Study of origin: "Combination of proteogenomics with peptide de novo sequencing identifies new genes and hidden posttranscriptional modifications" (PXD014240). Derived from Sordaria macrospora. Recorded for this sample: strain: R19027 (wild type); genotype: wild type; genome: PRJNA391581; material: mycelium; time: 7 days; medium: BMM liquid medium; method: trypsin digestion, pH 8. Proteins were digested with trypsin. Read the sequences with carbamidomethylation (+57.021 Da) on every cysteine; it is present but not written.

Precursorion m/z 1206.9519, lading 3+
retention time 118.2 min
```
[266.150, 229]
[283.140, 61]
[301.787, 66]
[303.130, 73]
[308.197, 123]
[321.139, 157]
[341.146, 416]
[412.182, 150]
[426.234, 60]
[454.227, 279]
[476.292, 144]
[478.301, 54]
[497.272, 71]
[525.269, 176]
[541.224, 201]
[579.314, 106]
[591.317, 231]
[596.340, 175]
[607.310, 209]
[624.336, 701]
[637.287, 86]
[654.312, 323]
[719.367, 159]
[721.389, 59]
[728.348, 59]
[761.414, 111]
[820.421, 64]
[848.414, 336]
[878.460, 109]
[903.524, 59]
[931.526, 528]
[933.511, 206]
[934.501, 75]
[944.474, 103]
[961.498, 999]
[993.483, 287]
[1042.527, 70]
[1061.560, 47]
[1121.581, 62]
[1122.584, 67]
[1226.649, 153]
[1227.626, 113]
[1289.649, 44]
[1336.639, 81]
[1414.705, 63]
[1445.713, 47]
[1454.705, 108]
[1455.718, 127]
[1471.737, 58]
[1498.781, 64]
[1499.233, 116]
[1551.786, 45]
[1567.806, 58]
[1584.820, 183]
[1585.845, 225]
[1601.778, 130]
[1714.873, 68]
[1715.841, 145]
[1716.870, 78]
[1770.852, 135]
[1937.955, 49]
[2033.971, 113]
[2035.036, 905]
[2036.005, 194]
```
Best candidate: VAPDQLPPLPANEELPPAPIDSSIDKWFFISGAS
Posterior probability: 0.90
Chemical formula: C168H252N38O51 | Monoisotopic mass: 3617.8294 Da | Bonds covered: 9 of 33 | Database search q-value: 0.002 | Protein's organism: Sordaria macrospora | Precursor neutral mass: 3617.834 Da
Peak identities:
PPA internal	266.150
PAN internal	283.140
y(4)-H2O	303.130
LPP internal	308.197
y(4)	321.139
PDQ internal	341.146
APDQ internal	412.182
PDQL internal	454.227
PANEE internal	541.224
a(6)	596.340
b(6)-NH3	607.310
b(6)	624.336
PANEEL internal	654.312
b(7)	721.389
y(7)	728.348
a(9)	903.524
b(9)	931.526
y(9)	1042.527
b(14)-NH3	1454.705
b(14)-NH3 M+1	1455.718
b(14)	1471.737
b(15)-NH3	1567.806
b(15)	1584.820
y(32)-H2O++	1715.841
y(18)	1937.955
y(19)	2035.036